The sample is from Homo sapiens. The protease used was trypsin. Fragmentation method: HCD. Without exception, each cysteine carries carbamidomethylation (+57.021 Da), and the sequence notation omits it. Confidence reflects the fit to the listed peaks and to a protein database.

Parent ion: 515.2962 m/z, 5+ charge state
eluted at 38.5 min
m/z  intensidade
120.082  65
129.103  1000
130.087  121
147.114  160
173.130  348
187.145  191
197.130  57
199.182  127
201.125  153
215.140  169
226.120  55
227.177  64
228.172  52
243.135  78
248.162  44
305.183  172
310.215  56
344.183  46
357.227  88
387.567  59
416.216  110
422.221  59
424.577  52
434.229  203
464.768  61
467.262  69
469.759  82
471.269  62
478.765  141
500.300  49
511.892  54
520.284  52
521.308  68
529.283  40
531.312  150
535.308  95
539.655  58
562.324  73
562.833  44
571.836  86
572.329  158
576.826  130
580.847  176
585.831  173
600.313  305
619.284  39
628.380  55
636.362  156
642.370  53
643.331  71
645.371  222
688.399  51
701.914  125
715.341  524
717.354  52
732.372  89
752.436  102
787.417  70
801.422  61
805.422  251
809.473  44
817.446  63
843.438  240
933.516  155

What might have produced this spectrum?
SIRNEDKILTIEVKKGWKEGTK
Probability correct: 99%

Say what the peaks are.
y1-H2O at 129.10 | y1-NH3 at 130.09 | y1 at 147.11 | a2 at 173.13 | LT-CO internal at 187.15 | LT-H2O internal at 197.13 | IL-CO internal at 199.18 | b2 at 201.13 | LT internal at 215.14 | IL internal at 227.18 | VK internal at 228.17 | IE internal at 243.14 | y2 at 248.16 | y3 at 305.18 | TIE internal at 344.18 | b3 at 357.23 | y10 3+ at 387.57 | y4-H2O at 416.22 | b7 2+ at 422.22 | y4 at 434.23 | y8 2+ at 467.26 | b8-H2O 2+ at 469.76 | b4 at 471.27 | b8 2+ at 478.77 | KKGW internal at 500.30 | p-NH3 5+ at 511.89 | y9 2+ at 531.31 | b9 2+ at 535.31 | y14 3+ at 539.66 | y5 at 562.32 | y10-H2O 2+ at 571.84 | y10-NH3 2+ at 572.33 | b10-H2O 2+ at 576.83 | y10 2+ at 580.85 | b10 2+ at 585.83 | b5 at 600.31 | y11-H2O 2+ at 636.36 | b11 2+ at 642.37 | y11 2+ at 645.37 | y12 2+ at 701.91 | b6 at 715.34 | y13 2+ at 752.44 | y7-H2O at 787.42 | y7 at 805.42 | b7 at 843.44 | y8 at 933.52